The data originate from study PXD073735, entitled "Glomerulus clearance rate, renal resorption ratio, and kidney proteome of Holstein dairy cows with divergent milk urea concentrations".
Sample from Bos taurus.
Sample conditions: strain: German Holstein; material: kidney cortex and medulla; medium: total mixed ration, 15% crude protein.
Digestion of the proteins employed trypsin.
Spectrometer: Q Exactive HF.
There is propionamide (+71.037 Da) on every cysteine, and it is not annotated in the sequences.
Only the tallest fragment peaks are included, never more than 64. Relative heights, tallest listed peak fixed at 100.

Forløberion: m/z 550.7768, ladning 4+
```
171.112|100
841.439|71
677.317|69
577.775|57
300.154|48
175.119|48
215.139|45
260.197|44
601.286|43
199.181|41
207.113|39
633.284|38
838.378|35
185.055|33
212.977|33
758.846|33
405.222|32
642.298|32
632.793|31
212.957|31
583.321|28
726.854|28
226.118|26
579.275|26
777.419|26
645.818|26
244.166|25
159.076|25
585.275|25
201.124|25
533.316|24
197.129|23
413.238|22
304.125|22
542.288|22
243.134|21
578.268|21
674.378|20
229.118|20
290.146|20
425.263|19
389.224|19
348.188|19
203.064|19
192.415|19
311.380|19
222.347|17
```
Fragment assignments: 175.119 y_1 +R | 425.263 y_3 +HL | 583.321 y_5 +GT | 777.419 y_7 +GH | 577.775 y_10²⁺ +TEM[Oxidation] | 677.317 y_12²⁺ +AQ | 758.846 y_13²⁺ +Y | 171.112 b_2 +GL | 300.154 b_3 +E | 413.238 b_4 +I | 632.793 y_11-H2O²⁺ | 633.284 y_11-NH3²⁺ | 726.854 y_13-CH4SO²⁺
Top candidate: GLEIIGTYAQTEM[Oxidation]GHGTHLR
Certainty: 99%
PTMs: oxidation on M13
Chemical formula: C94H150N28O31S
Calculated mass: 2199.0743 Da
Precursor error: +1.7 ppm
Backbone bonds with an ion: 10 of 19
Source protein: Peroxisomal acyl-coenzyme A oxidase 1 (ACOX1, Q3SZP5)
Protein positions: 129-148
Organism: Bos taurus
Neutral mass: 2199.078 Da
Residues the ladder does not order: G1-L2, I5-T7, A9-Q10, T11-M13, G14-H15, G16-T17, H18-L19